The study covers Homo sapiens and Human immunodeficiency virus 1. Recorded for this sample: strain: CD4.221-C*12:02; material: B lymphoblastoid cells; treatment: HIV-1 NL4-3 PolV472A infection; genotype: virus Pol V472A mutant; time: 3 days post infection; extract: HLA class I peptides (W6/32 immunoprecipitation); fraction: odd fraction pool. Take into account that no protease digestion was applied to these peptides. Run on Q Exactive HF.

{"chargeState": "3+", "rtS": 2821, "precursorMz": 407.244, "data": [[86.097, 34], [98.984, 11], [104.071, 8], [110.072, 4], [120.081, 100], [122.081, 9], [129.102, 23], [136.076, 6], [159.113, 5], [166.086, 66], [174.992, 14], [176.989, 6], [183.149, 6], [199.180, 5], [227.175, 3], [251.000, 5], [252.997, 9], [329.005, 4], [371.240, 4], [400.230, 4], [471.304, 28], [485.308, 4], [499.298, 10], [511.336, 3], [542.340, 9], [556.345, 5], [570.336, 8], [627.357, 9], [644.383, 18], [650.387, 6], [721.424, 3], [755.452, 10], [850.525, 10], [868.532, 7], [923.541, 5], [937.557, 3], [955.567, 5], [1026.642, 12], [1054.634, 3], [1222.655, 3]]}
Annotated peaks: imm L/I at 86.097, imm F at 120.081, a2 at 129.102, y1 at 166.086, b4 at 400.230, a5 at 471.304, b5 at 499.298, a6 at 542.340, b6 at 570.336, b7 at 627.357, y6 at 650.387, y7 at 721.424, b8 at 755.452, b9-H2O at 850.525, b9 at 868.532, b10-H2O at 937.557, b10 at 955.567, a11 at 1026.642, b11 at 1054.634
Match: GVRSVAGKLSVF, 99%
Calculated monoisotopic mass: 1218.7085 Da; Share of listed intensity explained: 72%; Bond coverage: 8 of 11; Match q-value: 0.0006; Taxon: Homo sapiens; Observed mass: 1218.710 Da; Residues whose order the peaks leave open: G1-S4